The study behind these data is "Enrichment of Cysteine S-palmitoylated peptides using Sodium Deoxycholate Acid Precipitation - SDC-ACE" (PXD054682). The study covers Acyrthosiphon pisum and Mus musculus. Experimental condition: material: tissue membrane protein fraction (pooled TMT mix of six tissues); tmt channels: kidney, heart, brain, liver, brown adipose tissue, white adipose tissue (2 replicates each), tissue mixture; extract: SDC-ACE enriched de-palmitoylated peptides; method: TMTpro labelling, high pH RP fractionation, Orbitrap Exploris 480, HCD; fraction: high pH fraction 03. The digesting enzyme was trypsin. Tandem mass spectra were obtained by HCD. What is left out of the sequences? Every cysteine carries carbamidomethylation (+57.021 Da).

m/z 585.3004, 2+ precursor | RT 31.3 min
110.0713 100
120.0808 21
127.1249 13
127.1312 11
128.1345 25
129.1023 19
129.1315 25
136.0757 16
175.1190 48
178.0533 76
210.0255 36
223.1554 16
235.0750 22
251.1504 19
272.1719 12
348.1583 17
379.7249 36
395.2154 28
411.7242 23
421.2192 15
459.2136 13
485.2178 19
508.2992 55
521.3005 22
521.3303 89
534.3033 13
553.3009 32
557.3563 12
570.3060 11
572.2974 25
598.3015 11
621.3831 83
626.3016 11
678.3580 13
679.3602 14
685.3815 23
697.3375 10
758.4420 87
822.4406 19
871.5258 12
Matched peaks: H immonium 110.0713, y1 175.1190, b2 235.0750, b3 348.1583, y6-CH4SO++ 379.7249, y3-CH4SO 395.2154, y6++ 411.7242, b4-CH4SO 421.2192, y3 459.2136, b4 485.2178, y4-CH4SO 508.2992, b5-CH4SO 534.3033, parent-CH4SO++ 553.3009, a5 570.3060, y4 572.2974, b5 598.3015, y5-CH4SO 621.3831, y5 685.3815, y6-CH4SO 758.4420, y6 822.4406, y7-CH4SO 871.5258
Best match: M[Oxidation]SIHLIHM[Oxidation]R [firm, 99%]
Chemical formula: C49H84N16O13S2 | Mass error: +1.5 ppm | Explained intensity: 60% | Source protein: HIG1 domain family member 1A, mitochondrial (Higd1a, Q9JLR9) | Position in protein: 56-64